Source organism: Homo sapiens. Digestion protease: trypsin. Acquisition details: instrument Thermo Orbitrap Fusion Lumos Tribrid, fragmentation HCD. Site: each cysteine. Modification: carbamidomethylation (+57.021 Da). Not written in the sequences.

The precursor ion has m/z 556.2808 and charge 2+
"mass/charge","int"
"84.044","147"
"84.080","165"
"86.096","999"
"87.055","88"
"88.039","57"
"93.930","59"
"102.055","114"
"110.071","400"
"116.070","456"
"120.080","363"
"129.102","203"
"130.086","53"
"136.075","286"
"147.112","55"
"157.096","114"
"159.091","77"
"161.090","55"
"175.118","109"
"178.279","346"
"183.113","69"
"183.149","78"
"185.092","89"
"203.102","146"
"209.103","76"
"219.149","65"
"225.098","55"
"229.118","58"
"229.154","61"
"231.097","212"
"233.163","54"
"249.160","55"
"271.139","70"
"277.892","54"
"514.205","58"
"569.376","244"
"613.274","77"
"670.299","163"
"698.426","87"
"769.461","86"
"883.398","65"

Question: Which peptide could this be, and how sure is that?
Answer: AHSSMVGVNLP
Est. probability: 99%

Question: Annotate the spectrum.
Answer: imm. L/I 86.096, imm. N 87.055, imm. H 110.071, y1 116.070, b2 209.103, y2 229.154, GVN internal 271.139, b5 514.205, b6 613.274, b7 670.299, b9 883.398

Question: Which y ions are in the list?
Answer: y1 and y2.

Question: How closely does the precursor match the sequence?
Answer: The calculated m/z equals 556.2819; accordingly, the error equals -1.9 ppm.

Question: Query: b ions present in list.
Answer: b2, b5, b6, b7 and b9.

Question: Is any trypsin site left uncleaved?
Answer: Missed cleavages: none.